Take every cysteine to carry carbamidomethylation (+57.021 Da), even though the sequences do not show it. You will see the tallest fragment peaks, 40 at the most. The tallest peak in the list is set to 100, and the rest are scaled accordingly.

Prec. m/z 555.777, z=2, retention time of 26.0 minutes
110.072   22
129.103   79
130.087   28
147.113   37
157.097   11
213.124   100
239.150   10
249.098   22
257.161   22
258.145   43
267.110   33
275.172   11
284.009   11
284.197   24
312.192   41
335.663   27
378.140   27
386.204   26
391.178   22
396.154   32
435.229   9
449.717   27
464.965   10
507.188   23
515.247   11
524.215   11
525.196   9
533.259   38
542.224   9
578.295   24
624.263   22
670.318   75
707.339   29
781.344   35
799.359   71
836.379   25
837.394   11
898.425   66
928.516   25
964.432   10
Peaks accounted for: y1+ +K at 147.11, y2+ +Q at 275.17, y4+ +EE at 533.26, y5+ +H at 670.32, y5++ at 335.66, y6+ +E at 799.36, y7+ +V at 898.43, y7++ at 449.72, b2+ +(+42.01)-GI at 213.12, b3+ +V at 312.19, b5+ +EH at 578.30, b6+ +E at 707.34, b7+ +E at 836.38, b8+ +Q at 964.43, y1-H2O+ at 129.10, y1-NH3+ at 130.09, y2-H2O+ at 257.16, y2-NH3+ at 258.15, y3-H2O+ at 386.20, y4-H2O+ at 515.25, y6-H2O+ at 781.34, y6-H2O++ at 391.18, a3+ at 284.20, internal EH-H2O at 249.10, internal EH at 267.11, internal EHE-H2O at 378.14, internal EHE at 396.15, internal HEEQ at 524.22, internal EHEE at 525.20, imm(H) at 110.07
Best hit: (+42.01)-GIVEHEEQK, confident, 99%
PTMs: acetylation on the N-terminus | Molecular formula: C47H75N13O18 | Calculated mass: 1109.5353 Da | Explained intensity: 88% | Bonds covered: 7 of 8 | Source protein: Splicing factor C9orf78 (C9orf78, Q9NZ63) | Position in protein: 128-136 | Taxon: Homo sapiens | Precursor neutral mass: 1109.539 Da

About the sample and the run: Taxonomy: Homo sapiens. The digesting enzyme was trypsin. Ion dissociation was performed by HCD.